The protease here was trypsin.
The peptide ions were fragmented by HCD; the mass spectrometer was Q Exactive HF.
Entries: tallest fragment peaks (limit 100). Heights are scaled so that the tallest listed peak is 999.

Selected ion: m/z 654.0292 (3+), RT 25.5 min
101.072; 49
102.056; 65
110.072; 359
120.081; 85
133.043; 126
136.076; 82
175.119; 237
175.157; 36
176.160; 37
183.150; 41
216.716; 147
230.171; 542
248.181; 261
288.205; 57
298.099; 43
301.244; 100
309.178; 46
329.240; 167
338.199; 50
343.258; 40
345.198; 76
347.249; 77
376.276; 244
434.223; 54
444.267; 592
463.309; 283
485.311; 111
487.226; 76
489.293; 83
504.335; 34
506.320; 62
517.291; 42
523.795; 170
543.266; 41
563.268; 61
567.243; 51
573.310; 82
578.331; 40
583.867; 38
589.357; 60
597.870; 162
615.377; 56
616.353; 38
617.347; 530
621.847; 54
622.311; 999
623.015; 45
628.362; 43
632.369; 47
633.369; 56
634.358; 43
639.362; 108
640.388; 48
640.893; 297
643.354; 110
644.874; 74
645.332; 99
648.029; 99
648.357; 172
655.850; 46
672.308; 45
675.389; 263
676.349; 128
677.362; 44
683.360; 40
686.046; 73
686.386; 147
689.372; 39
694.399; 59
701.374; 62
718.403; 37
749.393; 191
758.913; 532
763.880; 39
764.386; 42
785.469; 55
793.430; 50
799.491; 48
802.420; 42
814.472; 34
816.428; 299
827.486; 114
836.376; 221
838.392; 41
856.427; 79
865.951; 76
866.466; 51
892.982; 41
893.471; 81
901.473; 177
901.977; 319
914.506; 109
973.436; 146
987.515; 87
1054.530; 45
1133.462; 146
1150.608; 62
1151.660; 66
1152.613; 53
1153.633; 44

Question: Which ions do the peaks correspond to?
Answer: 376.28: y1 +K(tmt) | 463.31: y2 +S | 578.33: y3 +D | 675.39: y4 +P | 338.20: y4^2 | 523.80: y7^2 +TNR | 694.40: y10^2 +IVE | 758.91: y11^2 +E | 816.43: y12^2 +N(deam) | 329.24: b1 +(tmt)-V | 444.27: b2 +N(deam) | 573.31: b3 +E | 785.47: b5 +IV | 914.51: b6 +E | 643.35: b9^2 +TNR | 749.39: b11^2 +PD | 814.47: y5-NH3 | 683.36: b10-NH3^2 | 301.24: a1 | 648.03: prec-H2O^3 | 648.36: prec-NH3^3 | 102.06: imm E | 230.17: tag ion

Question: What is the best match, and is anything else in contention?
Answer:
- (tmt)-VN(deam)EIVETNRPDSK(tmt) - high

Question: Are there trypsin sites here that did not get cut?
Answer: Count: 0.

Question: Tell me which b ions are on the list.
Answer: b1, b2, b3, b5, b6, b9 and b11.